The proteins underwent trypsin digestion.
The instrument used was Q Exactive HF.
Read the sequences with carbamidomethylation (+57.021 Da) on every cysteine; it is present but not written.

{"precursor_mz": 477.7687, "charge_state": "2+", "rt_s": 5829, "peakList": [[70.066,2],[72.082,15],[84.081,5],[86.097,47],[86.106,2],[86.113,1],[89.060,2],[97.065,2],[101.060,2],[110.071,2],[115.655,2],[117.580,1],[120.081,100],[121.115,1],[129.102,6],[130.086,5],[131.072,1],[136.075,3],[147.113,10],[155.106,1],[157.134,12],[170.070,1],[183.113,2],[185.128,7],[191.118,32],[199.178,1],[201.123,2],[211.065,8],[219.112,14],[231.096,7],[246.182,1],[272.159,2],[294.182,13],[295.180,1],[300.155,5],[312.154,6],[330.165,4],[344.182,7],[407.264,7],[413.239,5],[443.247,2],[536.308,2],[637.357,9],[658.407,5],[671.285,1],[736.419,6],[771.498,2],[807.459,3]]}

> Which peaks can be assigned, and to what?
immonium F (120.081) | immonium L/I (86.097) | a2 (191.118) | immonium V (72.082) | b2 (219.112) | y2 (294.182) | y1 (147.113) | y5 (637.357) | y3 (407.264) | internal TE (231.096) | internal TEL (344.182) | y6 (736.419) | y1-H2O (129.102) | internal VTE-H2O (312.154) | immonium K-NH3 (84.081) | y1-NH3 (130.086) | internal VTE (330.165) | y7 (807.459) | internal VTEL (443.247) | internal VT (201.123) | y4 (536.308) | internal VT-H2O (183.113) | internal AVT (272.159) | y2 M+1 (295.180)

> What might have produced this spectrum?
FAVTELFK
How sure: 0.99
Also possible: n/a